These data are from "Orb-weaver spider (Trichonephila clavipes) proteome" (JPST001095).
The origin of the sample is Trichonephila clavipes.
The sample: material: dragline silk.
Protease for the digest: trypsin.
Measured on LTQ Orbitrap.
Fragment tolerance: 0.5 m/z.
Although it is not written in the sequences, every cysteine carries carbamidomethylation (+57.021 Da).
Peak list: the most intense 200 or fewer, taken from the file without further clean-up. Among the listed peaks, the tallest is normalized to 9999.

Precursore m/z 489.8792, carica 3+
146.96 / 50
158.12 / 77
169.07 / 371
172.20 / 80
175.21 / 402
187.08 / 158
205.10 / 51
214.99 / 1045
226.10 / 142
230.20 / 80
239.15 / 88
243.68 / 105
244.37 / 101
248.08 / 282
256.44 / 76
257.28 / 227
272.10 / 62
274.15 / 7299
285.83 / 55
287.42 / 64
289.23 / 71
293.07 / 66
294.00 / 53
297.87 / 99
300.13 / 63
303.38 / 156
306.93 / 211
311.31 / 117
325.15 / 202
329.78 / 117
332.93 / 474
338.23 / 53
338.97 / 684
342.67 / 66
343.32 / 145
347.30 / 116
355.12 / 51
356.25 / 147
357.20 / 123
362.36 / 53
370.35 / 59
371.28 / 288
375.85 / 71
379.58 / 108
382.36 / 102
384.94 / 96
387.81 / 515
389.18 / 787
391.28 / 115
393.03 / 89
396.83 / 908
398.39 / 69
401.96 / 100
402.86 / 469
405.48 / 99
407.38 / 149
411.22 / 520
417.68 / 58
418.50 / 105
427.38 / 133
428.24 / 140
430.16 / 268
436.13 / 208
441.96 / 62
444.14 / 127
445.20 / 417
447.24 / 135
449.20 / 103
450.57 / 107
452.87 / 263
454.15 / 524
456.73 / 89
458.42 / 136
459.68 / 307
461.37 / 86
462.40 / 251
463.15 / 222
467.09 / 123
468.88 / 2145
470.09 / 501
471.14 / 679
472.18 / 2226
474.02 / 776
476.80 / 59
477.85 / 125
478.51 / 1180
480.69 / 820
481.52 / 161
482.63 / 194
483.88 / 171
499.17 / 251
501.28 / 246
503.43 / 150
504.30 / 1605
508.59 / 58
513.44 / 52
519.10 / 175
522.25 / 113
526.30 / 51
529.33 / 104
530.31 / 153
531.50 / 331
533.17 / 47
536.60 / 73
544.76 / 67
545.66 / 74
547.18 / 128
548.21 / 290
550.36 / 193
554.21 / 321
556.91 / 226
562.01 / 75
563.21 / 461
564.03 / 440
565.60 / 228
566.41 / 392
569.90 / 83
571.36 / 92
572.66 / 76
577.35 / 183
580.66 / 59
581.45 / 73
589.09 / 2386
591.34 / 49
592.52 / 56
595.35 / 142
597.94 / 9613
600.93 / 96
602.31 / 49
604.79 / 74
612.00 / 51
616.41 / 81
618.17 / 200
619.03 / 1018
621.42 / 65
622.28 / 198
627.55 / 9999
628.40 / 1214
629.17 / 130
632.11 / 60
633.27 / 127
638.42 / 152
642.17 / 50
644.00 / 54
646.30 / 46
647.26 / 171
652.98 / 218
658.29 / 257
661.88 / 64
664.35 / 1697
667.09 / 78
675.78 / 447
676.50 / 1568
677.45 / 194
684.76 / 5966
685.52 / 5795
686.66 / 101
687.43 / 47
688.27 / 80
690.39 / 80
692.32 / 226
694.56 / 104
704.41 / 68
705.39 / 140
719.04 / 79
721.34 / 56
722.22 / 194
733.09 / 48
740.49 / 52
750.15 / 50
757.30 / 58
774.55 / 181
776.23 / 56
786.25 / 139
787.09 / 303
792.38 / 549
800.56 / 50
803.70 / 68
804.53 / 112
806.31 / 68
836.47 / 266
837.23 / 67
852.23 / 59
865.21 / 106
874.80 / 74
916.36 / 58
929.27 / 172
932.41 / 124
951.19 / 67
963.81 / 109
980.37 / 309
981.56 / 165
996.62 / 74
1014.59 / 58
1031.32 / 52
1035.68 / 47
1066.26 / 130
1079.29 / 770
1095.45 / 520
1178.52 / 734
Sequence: VDKEGM(ox)QCDDVR
P(correct): 0.99
Alternatives: none
Modified residues: oxidation on M6
Formula: C56H94N18O24S2
Monoisotopic mass: 1466.6130 Da
Matched intensity: 57%
Protein: Spider silk-constituting element SpiCE-NMa1 (SpiCE-NMa1, A0A8X6WFD3)
Taxon: Trichonephila clavipes
Observed mass: 1466.616 Da
Residues whose order the peaks leave open: G5-M6
Annotation: 627.55 [y10++], 597.94 [b10++], 274.15 [y2], 684.76 [y11++], 589.09 [b10-H2O++ or b10-NH3++], 472.18 [b4], 664.35 [y5], 504.30 [y4], 676.50 [b6 or y11-NH3++], 214.99 [b2], 619.03 [y10-NH3++], 396.83 [y6++], 389.18 [y3], 1079.29 [b9], 792.38 [y6], 454.15 [b4-H2O], 402.86 [b7++], 563.21 [y9++], 175.21 [y1], 658.29 [b6-H2O], 325.15 [b3-H2O]